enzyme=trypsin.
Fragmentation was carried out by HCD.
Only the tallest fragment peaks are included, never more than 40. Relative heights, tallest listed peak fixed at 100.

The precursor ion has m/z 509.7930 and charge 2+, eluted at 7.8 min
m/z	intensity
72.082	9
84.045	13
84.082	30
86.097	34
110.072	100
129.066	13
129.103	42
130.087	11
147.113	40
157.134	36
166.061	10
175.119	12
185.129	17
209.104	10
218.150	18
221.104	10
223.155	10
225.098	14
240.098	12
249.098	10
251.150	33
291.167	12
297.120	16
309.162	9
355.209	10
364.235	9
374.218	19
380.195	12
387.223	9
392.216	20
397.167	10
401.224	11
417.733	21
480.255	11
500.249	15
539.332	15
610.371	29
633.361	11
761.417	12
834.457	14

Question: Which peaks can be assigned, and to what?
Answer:
y1 +K: 147.113
y2 +A: 218.150
y3 +H: 355.209
y5 +AI: 539.332
y6 +A: 610.371
y7^2+ +H: 374.218
y8 +S: 834.457
y8^2+: 417.733
b2 +AL: 185.129
b5 +SHA: 480.255
b8^2+ +AIH: 401.224
y1-H2O: 129.103
y1-NH3: 130.087
b8-H2O^2+: 392.216
a2: 157.134
int HA: 209.104
int IH-CO: 223.155
int SH: 225.098
int IH: 251.150
Imm-K-NH3: 84.082
Imm-L/I: 86.097
Imm-H: 110.072

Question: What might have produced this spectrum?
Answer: ALSHAAIHAK - 99%

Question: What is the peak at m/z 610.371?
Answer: That peak, m/z 610.371, is y6: the last 6 residues (AAIHAK), charge 1+.